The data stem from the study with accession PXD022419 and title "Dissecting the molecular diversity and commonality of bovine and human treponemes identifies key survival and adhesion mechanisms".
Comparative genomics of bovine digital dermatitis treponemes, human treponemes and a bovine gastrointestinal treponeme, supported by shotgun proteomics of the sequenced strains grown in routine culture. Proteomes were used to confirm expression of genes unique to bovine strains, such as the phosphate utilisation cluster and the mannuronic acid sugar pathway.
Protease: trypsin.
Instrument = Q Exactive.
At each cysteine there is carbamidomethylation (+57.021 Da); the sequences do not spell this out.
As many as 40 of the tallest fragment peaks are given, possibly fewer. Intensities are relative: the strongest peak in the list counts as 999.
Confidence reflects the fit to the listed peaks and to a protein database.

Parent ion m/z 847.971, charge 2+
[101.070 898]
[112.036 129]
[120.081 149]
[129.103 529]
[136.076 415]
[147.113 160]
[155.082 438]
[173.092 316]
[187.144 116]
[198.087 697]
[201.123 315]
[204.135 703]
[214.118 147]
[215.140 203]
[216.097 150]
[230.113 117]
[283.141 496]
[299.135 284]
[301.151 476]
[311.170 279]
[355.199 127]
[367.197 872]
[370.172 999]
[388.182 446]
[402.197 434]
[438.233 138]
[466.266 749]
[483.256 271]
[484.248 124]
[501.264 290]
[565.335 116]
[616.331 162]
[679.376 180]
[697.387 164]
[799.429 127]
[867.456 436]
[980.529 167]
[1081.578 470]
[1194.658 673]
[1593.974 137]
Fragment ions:
101.070 imm(Q)
129.103 y1-H2O
136.076 imm(Y)
147.113 y1
155.082 b2-H2O
173.092 b2
187.144 internal LT-CO
198.087 internal QS-H2O
201.123 internal SI
204.135 y2
214.118 internal NV
215.140 internal LT
216.097 internal QS
230.113 internal TQ
283.141 b3-H2O
301.151 b3
367.197 y3
370.172 b4-H2O
388.182 b4
402.197 internal TSNV
466.266 y4
483.256 b5-H2O
501.264 b5
565.335 y5
679.376 y6
697.387 b7-H2O
867.456 y8
980.529 y9
1081.578 y10
1194.658 y11
Matches: {"ATQSILTITSNVVYGK": "near certain, 99%"}
Modified residues: none
Elemental formula: C75H127N19O25
Bond coverage: 13 of 15
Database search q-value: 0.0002
From protein: Formate acetyltransferase (TPE_1458, S5ZZY6)
Protein positions: 601-616